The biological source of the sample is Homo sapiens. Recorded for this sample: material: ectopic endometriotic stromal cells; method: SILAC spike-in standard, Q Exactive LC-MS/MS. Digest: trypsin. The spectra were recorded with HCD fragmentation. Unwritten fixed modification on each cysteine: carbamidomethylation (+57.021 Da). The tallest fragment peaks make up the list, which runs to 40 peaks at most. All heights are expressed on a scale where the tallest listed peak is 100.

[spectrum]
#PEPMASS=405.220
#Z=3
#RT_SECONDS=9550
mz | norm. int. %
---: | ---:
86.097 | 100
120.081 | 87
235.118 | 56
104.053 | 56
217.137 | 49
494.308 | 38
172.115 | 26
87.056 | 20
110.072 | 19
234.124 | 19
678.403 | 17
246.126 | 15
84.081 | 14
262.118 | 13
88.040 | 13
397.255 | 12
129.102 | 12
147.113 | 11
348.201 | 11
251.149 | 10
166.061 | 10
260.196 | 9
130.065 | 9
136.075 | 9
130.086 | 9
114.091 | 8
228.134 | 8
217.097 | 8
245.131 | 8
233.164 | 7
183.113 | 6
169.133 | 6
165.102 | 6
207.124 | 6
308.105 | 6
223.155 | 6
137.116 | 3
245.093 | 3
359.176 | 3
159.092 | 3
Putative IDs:
  MLN[Deamidated]FNVPHIK 55%
  MLNFN[Deamidated]VPHIK 35%
  MLNFNVPHIK selected as M+1 5%
Neutral mass: 1212.638 Da
Explained peaks (first sequence): 84.081 -> immonium K-NH3; 86.097 -> immonium L/I; 87.056 -> immonium N; 104.053 -> immonium M; 110.072 -> immonium H; 120.081 -> immonium F; 129.102 -> y(1)-H2O; 130.086 -> y(1)-NH3; 147.113 -> y(1); 207.124 -> int PH-CO; 217.137 -> a(2); 223.155 -> int HI-CO; 234.124 -> int FN-CO; 235.118 -> int PH; 245.131 -> b(2); 251.149 -> int HI; 260.196 -> y(2); 262.118 -> int FN; 348.201 -> int PHI; 397.255 -> y(3); 494.308 -> y(4)